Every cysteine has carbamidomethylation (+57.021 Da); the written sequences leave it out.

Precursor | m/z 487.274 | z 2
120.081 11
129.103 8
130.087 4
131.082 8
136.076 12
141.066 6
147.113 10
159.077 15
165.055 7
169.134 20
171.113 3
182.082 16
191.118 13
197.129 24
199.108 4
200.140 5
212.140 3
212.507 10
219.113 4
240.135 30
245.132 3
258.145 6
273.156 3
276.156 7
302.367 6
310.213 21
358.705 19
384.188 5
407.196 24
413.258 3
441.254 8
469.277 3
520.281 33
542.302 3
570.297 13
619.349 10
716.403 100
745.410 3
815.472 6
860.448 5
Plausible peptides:
1) ASVPVIMEK - 99%
Calculated mass: 972.5314 Da; Backbone bonds with an ion: 7 of 8; Neutral mass: 972.533 Da; Termini: one end was not made by the enzyme
Ion assignments: y1-H2O (129.103); y1-NH3 (130.087); a2 (131.082); b2-H2O (141.066); y1 (147.113); b2 (159.077); int VP-CO (169.134); int VP (197.129); b3-H2O (240.135); int IM (245.132); b3 (258.145); y2 (276.156); int PVI (310.213); y6 2+ (358.705); y3 (407.196); int PVIM (441.254); y4 (520.281); int PVIME (570.297); y5 (619.349); y6 (716.403); y7 (815.472)

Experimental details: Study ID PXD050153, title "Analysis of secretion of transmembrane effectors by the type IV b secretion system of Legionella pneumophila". Source organism: Legionella pneumophila. For digestion, trypsin was used. Tandem mass spectra were obtained on Q Exactive by means of HCD fragmentation.